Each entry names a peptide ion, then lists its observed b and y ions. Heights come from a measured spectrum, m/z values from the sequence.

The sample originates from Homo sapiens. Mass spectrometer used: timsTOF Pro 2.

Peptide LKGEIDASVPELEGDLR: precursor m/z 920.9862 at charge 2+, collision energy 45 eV
242.186 44 [b2]
288.203 26 [y2]
299.208 32 [b3]
541.334 41 [b5]
589.294 16 [y5]
656.361 31 [b6]
702.378 32 [y6]
727.398 12 [b7]
814.430 44 [b8]
913.499 42 [b9]
928.473 100 [y8]
1027.542 12 [y9]
1114.574 31 [y10]
1185.611 22 [y11]
1300.638 14 [y12]

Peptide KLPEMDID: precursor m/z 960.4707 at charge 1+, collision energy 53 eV
468.282 58 [b4]
493.196 42 [y4]
599.322 39 [b5]
714.349 35 [b6]
719.292 100 [y6]
827.433 37 [b7]
832.376 33 [y7]

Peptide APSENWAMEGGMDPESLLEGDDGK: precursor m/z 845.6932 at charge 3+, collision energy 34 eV
434.188 51 [y4]
491.210 66 [y5]
499.215 60 [b5]
580.278 100 [y11^2+]
620.252 49 [y6]
637.791 65 [y12^2+]
685.294 44 [b6]
733.336 54 [y7]
756.331 11 [b7]
846.420 38 [y8]
887.372 76 [b8]
933.452 39 [y9]
1016.414 31 [b9]
1062.495 15 [y10]
1073.436 39 [b10]
1130.457 35 [b11]
1159.548 50 [y11]
1261.498 35 [b12]
1274.575 55 [y12]
1376.525 41 [b13]

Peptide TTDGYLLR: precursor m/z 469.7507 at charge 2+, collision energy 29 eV
288.203 18 [y2]
318.130 9 [b3]
401.287 10 [y3]
538.214 2 [b5]
564.350 32 [y4]
621.372 100 [y5]
736.399 95 [y6]
764.383 6 [b7]
837.446 30 [y7]

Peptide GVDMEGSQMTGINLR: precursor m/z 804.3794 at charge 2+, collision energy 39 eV
272.124 71 [b3]
402.246 54 [y3]
403.165 37 [b4]
532.207 30 [b5]
676.261 95 [b7]
804.319 5 [b8]
932.498 55 [y8]
1019.530 30 [y9]
1076.552 31 [y10]
1093.429 100 [b11]

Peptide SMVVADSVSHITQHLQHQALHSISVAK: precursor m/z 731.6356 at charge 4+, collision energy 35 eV
318.148 78 [b3]
404.250 44 [y4]
417.217 54 [b4]
488.254 50 [b5]
517.334 39 [y5]
604.366 100 [y6]
678.335 39 [b13^2+]
741.425 46 [y7]
784.936 31 [y14^2+]
854.509 18 [y8]
867.436 59 [b16^2+]
899.490 35 [y16^2+]
925.547 26 [y9]
956.032 60 [y17^2+]
1013.472 45 [b10]
1053.605 42 [y10]
1068.077 28 [y19^2+]
1092.055 76 [b20^2+]
1161.127 36 [y21^2+]
1218.641 45 [y22^2+]
1260.642 30 [b23^2+]

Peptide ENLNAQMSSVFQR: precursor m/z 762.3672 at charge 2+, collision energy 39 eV
450.246 93 [y3]
471.220 69 [b4]
542.257 52 [b5]
636.346 100 [y5]
723.378 50 [y6]
801.356 84 [b7]
854.419 59 [y7]
982.477 43 [y8]
1053.515 40 [y9]
1167.557 45 [y10]

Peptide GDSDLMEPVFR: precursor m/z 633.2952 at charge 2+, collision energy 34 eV
375.115 61 [b4]
488.199 60 [b5]
518.309 100 [y4]
647.351 31 [y5]
748.282 48 [b7]
778.392 82 [y6]
891.476 40 [y7]
1006.503 35 [y8]

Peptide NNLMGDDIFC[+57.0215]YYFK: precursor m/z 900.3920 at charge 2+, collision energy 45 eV
229.093 53 [b2]
294.181 84 [y2]
342.177 50 [b3]
457.245 81 [y3]
473.218 34 [b4]
620.308 32 [y4]
760.293 58 [b7]
780.339 100 [y5]
873.377 17 [b8]
927.407 27 [y6]
1040.491 26 [y7]
1270.545 48 [y9]
1327.566 34 [y10]
1458.607 48 [y11]

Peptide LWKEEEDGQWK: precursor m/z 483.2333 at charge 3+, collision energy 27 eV
333.192 100 [y2]
461.251 37 [y3]
518.272 32 [y4]
557.308 33 [b4]
574.765 67 [y9^2+]
633.299 80 [y5]
667.804 52 [y10^2+]
686.351 30 [b5]
762.342 27 [y6]
891.384 98 [y7]
987.442 15 [b8]
1020.427 23 [y8]
1115.500 15 [b9]
1148.522 10 [y9]

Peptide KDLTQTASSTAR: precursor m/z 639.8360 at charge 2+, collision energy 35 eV
357.213 54 [b3]
434.236 61 [y4]
521.268 48 [y5]
586.320 51 [b5]
592.305 100 [y6]
693.353 77 [y7]
821.411 29 [y8]
922.459 76 [y9]
932.468 23 [b9]
1035.543 52 [y10]
1150.570 29 [y11]